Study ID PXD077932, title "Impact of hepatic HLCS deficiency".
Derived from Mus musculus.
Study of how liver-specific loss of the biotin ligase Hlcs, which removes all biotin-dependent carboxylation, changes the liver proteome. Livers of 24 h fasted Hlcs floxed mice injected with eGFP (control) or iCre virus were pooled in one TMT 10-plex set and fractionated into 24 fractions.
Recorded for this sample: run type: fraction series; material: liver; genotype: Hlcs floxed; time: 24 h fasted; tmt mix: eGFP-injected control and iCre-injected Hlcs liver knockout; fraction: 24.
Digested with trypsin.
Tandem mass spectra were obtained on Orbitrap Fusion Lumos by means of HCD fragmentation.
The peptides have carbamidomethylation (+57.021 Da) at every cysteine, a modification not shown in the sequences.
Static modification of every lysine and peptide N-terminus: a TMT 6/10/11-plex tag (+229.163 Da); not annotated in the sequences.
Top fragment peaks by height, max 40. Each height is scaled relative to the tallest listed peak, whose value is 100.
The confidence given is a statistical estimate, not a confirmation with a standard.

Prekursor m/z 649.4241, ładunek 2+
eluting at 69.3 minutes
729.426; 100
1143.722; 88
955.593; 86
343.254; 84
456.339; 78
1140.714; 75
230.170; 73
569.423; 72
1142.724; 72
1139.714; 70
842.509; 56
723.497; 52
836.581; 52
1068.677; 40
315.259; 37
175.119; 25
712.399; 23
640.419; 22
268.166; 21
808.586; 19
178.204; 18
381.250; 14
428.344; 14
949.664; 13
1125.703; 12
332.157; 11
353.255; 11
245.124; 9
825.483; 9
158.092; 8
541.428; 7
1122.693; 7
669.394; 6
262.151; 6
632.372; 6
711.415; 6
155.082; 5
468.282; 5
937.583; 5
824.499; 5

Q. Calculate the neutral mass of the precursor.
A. First m/z − 1.00728, then × 2: 1296.834 Da.

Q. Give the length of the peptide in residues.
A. The peptide is 10 residues long.

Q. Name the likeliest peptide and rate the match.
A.
1. LILPGLISSR 99%

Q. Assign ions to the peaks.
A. y7 = 729.426, y9 = 955.593, b1 = 343.254, b2 = 456.339, tag ion = 230.170, b3 = 569.423, y8 = 842.509, b5 = 723.497, b6 = 836.581, a1 = 315.259, y1 = 175.119, y7-NH3 = 712.399, prec-H2O 2+ = 640.419, int(LPG) = 268.166, a6 = 808.586, int(ILPG) = 381.250, a2 = 428.344, b7 = 949.664, y3-NH3 = 332.157, y2-NH3 = 245.124, y8-NH3 = 825.483, y1-NH3 = 158.092, a3 = 541.428, y2 = 262.151, y6 = 632.372, y7-H2O = 711.415, int(PG) = 155.082, int(PGLIS) = 468.282, y9-H2O = 937.583, y8-H2O = 824.499

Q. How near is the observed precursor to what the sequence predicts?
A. Error in ppm: +0.3 (calculated m/z 649.4239).

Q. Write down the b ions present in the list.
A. b1, b2, b3, b5, b6 and b7.

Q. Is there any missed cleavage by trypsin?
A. None present.

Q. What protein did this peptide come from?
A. Selenium-binding protein 2 (Selenbp2, Q63836), residues 94 to 103 (not unique: other genes encoding it, 1).